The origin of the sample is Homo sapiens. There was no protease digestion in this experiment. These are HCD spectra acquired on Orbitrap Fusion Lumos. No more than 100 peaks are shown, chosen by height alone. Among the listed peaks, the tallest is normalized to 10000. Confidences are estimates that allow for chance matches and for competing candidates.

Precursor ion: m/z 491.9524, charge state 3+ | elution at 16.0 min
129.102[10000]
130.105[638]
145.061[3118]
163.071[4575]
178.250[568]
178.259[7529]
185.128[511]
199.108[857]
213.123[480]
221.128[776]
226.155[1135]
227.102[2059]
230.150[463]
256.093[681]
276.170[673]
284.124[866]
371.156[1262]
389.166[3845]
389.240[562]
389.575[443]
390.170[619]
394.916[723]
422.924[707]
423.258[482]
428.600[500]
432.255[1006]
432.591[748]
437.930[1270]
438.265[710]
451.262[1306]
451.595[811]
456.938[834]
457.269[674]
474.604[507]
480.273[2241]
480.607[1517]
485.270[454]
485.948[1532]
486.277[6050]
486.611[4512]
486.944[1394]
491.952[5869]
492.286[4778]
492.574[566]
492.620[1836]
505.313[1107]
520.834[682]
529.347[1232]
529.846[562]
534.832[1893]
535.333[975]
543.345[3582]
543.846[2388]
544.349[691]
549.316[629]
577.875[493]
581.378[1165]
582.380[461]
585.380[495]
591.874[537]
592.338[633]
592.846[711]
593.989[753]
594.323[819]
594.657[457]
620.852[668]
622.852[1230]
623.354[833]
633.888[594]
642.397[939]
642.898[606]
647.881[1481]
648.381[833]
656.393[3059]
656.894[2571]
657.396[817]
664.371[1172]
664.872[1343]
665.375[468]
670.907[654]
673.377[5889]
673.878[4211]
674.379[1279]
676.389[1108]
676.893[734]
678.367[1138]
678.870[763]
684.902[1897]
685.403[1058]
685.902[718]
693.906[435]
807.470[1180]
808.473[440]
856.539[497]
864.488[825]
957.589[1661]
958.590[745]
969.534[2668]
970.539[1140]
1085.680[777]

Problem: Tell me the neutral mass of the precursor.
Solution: Using (m/z − 1.00728) × 3, the mass is 1472.835 Da.

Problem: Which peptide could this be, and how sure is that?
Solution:
#1 KTFKPKKNIPEGS: 0.99

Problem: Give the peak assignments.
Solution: prec-NH3³⁺ at 486.277, y12²⁺ at 673.377, prec³⁺ at 491.952, prec³⁺ iso1 at 492.286, y2 at 163.071, prec-NH3³⁺ iso1 at 486.611, y12²⁺ iso1 at 673.878, y4 at 389.166, b9²⁺ at 543.345, y2-H2O at 145.061, b11²⁺ at 656.393, y9 at 969.534, b11²⁺ iso1 at 656.894, b9²⁺ iso1 at 543.846, int PE at 227.102, b12²⁺ at 684.902, b9-NH3²⁺ at 534.832, prec³⁺ iso2 at 492.620, prec-H2O³⁺ at 485.948, b11-NH3²⁺ at 647.881, prec-NH3³⁺ iso2 at 486.944, y12-H2O²⁺ iso1 at 664.872, y12²⁺ iso2 at 674.379, y4-H2O at 371.156, y11²⁺ at 622.852, y12-H2O²⁺ at 664.371, int PKKNI at 581.378, y9 iso1 at 970.539, int KP at 226.155, b12-NH3²⁺ at 676.389, b4 at 505.313, b12²⁺ iso1 at 685.403, b9-NH3²⁺ iso1 at 535.333, int PEG at 284.124, int PE-CO at 199.108, y11²⁺ iso1 at 623.354, b11-NH3²⁺ iso1 at 648.381, b11²⁺ iso2 at 657.396, b9 at 1085.680, b12-NH3²⁺ iso1 at 676.893, b12²⁺ iso2 at 685.902, b9²⁺ iso2 at 544.349, int FK at 276.170, y10²⁺ at 549.316, y4 iso1 at 390.170, b10²⁺ at 591.874, b2-NH3 at 213.123, y12-H2O²⁺ iso2 at 665.375, b2 at 230.150, int PKKNI iso1 at 582.380, y9²⁺ at 485.270